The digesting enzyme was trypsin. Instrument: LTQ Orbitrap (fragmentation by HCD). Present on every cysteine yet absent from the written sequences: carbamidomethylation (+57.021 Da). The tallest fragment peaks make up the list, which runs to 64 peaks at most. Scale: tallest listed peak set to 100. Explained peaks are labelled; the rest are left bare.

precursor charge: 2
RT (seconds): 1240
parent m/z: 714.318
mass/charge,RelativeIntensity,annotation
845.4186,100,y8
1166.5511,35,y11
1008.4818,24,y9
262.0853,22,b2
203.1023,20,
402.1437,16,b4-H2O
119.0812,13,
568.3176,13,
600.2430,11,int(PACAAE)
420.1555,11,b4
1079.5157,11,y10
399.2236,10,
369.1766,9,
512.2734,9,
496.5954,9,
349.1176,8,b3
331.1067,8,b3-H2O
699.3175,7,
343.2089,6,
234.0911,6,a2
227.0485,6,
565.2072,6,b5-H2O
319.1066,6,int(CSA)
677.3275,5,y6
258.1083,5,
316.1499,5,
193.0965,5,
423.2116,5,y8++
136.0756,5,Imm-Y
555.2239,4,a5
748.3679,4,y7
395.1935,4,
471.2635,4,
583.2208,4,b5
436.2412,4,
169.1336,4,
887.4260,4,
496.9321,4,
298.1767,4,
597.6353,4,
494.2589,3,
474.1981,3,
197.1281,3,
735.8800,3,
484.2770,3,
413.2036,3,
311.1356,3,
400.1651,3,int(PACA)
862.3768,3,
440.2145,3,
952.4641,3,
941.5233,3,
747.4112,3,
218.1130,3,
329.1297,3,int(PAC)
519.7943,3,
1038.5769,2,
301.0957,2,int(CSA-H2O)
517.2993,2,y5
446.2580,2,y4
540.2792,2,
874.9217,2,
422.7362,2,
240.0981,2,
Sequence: TCSAYPACAAEVK [secure, 99%]
Mods: only the fixed ones; Chemical formula: C59H94N16O21S2; Calculated mass: 1426.6221 Da; Matched intensity: 60%; Bond coverage: 8 of 12; Neutral mass: 1426.621 Da